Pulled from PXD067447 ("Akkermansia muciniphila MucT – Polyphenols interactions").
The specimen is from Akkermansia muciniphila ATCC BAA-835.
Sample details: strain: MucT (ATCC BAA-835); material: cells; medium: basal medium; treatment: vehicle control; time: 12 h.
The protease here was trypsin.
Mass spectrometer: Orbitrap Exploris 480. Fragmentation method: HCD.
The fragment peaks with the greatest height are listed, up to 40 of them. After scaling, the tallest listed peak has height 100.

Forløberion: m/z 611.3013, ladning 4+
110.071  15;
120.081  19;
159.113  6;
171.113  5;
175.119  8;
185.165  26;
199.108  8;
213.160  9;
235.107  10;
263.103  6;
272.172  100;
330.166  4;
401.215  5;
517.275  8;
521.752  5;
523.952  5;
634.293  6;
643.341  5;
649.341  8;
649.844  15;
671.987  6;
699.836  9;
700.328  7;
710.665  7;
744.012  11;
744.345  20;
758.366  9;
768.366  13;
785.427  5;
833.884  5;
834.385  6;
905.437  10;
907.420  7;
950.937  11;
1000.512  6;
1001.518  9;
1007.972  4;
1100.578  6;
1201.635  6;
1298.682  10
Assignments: imm H at 110.071; imm F at 120.081; internal GL at 171.113; y1 at 175.119; a2 at 185.165; b2 at 213.160; internal SF at 235.107; internal FD at 263.103; internal LTD at 330.166; y3 at 401.215; y8++ at 521.752; y16+++ at 634.293; y5 at 643.341; y17+++ at 671.987; y12++ at 699.836; y19+++ at 744.012; y19+++ 13C at 744.345; y6 at 758.366; y13++ at 768.366; y14++ at 833.884; y14++ 13C at 834.385; y7 at 905.437; y15++ at 907.420; y16++ at 950.937
Rank 1: VLTDLSFMHGEGLHFDELPER
Confidence: 98%
Mods: none
Calculated monoisotopic mass: 2441.1685 Da
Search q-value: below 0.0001
Source protein: Glycosyl transferase family 9 (Amuc_0755, B2UQ56)
Position in protein: 145-165
Taxon: Akkermansia muciniphila